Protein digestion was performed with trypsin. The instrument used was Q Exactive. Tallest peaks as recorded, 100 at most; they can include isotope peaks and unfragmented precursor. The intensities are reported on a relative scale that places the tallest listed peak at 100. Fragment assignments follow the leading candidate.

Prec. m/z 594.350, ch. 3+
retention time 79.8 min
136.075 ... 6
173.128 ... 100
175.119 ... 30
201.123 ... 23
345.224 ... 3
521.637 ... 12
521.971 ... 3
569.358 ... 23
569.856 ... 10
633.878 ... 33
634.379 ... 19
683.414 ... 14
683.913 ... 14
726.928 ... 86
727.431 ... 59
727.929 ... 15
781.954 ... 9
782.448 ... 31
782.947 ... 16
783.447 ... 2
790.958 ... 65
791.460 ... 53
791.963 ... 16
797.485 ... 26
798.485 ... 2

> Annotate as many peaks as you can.
175.119 = y1 +R | 345.224 = y3 +AV | 797.485 = y7 | 569.358 = y10++ +ALR | 633.878 = y11++ +E | 683.414 = y12++ +V | 726.928 = y13++ +S | 790.958 = y14++ +Q | 201.123 = b2 +SL | 781.954 = y14-H2O++ | 782.448 = y14-NH3++ | 173.128 = a2 | 569.856 = y10++ M+1 | 634.379 = y11++ M+1 | 683.913 = y12++ M+1 | 727.431 = y13++ M+1 | 727.929 = y13++ M+2 | 782.947 = y14-NH3++ M+1 | 783.447 = y14-NH3++ M+2 | 791.460 = y14++ M+1 | 791.963 = y14++ M+2 | 798.485 = y7 M+1

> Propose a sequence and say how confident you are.
SLQSVEALRPILEAVR - 99%